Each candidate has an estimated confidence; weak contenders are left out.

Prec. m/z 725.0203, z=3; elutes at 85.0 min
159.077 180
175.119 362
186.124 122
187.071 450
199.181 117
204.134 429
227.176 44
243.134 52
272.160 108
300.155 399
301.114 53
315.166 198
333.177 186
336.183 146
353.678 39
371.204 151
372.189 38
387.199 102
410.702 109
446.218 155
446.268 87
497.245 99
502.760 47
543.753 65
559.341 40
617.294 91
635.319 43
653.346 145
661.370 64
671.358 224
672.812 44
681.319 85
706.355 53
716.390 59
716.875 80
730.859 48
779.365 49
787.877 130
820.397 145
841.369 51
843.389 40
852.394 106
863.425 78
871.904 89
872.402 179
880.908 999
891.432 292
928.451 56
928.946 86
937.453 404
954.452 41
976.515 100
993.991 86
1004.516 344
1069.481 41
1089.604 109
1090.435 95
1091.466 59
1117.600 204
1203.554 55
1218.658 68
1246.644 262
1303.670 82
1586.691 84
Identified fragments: 175.119 -> y1+ +R; 387.199 -> y3+ +PD; 671.358 -> y5+ +QR; 336.183 -> y5++; 543.753 -> y8++ +HYD; 617.294 -> y9++ +F; 681.319 -> y10++ +Q; 730.859 -> y11++ +V; 787.877 -> y12++ +N; 852.394 -> y13++ +E; 880.908 -> y14++ +G; 937.453 -> y15++ +I; 993.991 -> y16++ +I; 187.071 -> b2+ +GE; 300.155 -> b3+ +I; 653.346 -> y5-H2O+; 1069.481 -> y8-NH3+; 672.812 -> y10-NH3++; 779.365 -> y12-NH3++; 843.389 -> y13-H2O++; 871.904 -> y14-H2O++; 872.402 -> y14-NH3++; 928.451 -> y15-H2O++; 159.077 -> a2+; 272.160 -> a3+; 199.181 -> int(II-CO); 227.176 -> int(II); 243.134 -> int(EI); 301.114 -> int(GEN); 497.245 -> int(DQRP); 928.946 -> y15-H2O++ isotope
Peptide matches:
* GEIIGENVQFHYDQRPDR (secure, 99%)
Mods: none
Molecular formula: C94H141N29O31
Precursor mass error: +2.0 ppm
Explained intensity: 56%
Backbone bonds with an ion: 12 of 17
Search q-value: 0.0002
Probably co-isolated: RVDTYANALLEGK, 2+, precursor 725.39. Ions: 204.134 -> y2+; 333.177 -> y3+; 371.204 -> b3+; 559.341 -> y5+; 635.319 -> b5+; 706.355 -> b6+; 820.397 -> b7+; 891.432 -> b8+; 1004.516 -> b9+; 1117.600 -> b10+; 1246.644 -> b11+; 1303.670 -> b12+

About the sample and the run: Species in the dataset: Caenorhabditis elegans and Homo sapiens. Cleaved with trypsin. Which instrument and fragmentation? Q Exactive HF and HCD.